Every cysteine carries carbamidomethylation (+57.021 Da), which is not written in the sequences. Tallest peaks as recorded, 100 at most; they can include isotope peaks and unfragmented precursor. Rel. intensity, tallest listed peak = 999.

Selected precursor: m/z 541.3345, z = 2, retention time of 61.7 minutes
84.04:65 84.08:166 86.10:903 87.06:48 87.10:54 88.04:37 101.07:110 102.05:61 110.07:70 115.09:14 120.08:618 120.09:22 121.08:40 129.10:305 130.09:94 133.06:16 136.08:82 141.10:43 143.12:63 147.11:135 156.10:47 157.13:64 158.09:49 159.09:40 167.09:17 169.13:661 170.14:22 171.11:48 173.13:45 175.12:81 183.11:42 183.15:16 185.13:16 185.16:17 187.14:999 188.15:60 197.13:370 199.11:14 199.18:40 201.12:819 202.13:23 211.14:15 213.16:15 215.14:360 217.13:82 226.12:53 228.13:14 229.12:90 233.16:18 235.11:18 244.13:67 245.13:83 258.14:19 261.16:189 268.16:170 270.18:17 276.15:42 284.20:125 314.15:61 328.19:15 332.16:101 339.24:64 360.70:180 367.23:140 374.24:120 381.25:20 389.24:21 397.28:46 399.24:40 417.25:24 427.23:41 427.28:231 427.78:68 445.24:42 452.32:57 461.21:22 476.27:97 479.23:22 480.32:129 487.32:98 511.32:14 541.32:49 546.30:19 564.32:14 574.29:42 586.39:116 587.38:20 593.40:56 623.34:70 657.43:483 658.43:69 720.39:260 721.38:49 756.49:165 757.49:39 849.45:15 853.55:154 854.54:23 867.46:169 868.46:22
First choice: DIPVAVLLNK, 0.99
Modifications: none | Calculated mass: 1080.6543 Da | From protein: Uncharacterized protein (PTTT1_LOCUS23732, A0A8J9S5J5) | Protein positions: 109-118
Fragment ions: 86.10 = Imm-L/I; 201.12 = a2; 657.43 = y6; 129.10 = y1-18; 427.28 = y8^2; 261.16 = y2; 268.16 = internal PVA; 84.08 = Imm-K-17; 756.49 = y7; 853.55 = y8; 367.23 = internal PVAV; 147.11 = y1; 480.32 = internal PVAVL; 284.20 = internal AVL; 374.24 = y3; 586.39 = y5; 487.32 = y4; 130.09 = y1-17; 229.12 = b2; 658.43 = y6 isotope; 427.78 = y8^2 isotope; 244.13 = y2-17; 593.40 = internal PVAVLL; 87.10 = Imm-L/I isotope; 87.06 = Imm-N; 397.28 = internal AVLL; 757.49 = y7 isotope; 88.04 = a1; 202.13 = a2 isotope; 381.25 = internal IPVA; 270.18 = internal VAV
Likely interfering peptide: TLFPFSIEK [z=2] - 215.14 = b2; 276.15 = y2; 389.24 = y3; 476.27 = y4; 623.34 = y5; 720.39 = y6; 867.46 = y7

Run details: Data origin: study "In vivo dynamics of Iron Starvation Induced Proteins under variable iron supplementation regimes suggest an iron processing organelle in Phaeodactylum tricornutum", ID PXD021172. The sample is from Phaeodactylum tricornutum. Conditions of this sample: material: cells. Proteins were cut into peptides with trypsin. The instrument in this experiment was Q Exactive Plus.